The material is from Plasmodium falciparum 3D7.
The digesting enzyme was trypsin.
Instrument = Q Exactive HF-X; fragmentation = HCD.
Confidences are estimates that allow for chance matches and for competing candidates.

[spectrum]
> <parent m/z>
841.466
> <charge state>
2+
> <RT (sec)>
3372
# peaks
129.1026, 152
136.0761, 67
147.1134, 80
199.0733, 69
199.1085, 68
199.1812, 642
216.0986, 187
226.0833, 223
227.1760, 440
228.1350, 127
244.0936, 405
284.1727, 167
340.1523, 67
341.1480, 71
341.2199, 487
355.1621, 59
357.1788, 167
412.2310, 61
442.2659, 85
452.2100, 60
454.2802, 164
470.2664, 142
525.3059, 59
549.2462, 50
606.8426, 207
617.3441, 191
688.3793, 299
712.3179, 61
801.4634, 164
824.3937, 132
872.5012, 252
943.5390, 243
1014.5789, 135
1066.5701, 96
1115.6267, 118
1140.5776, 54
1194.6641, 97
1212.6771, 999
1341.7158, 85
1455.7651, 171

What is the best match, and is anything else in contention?
#1 IINEPTAAAIAYGLHK (0.99)

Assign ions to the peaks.
mz,ion
129.1026,y1-H2O+
136.0761,Imm-Y
147.1134,y1+
199.1085,int. PT
199.1812,a2+
216.0986,int. NE-CO
226.0833,int. NE-H2O
227.1760,b2+
228.1350,int. IN
244.0936,int. NE
284.1727,y2+
341.1480,int. NEP
341.2199,b3+
357.1788,int. INE
442.2659,a4+
454.2802,y4+
470.2664,b4+
525.3059,int. PTAAAI
606.8426,y12++
617.3441,y5+
688.3793,y6+
801.4634,y7+
872.5012,y8+
943.5390,y9+
1014.5789,y10+
1115.6267,y11+
1194.6641,y12-H2O+
1212.6771,y12+
1341.7158,y13+
1455.7651,y14+

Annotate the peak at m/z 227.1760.
The identity of the m/z 227.1760 peak is b2+: the first 2 residues (II), charge 1+.

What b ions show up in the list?
b2, b3 and b4.

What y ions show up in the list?
y1, y2, y4, y5, y6, y7, y8, y9, y10, y11, y12, y13 and y14.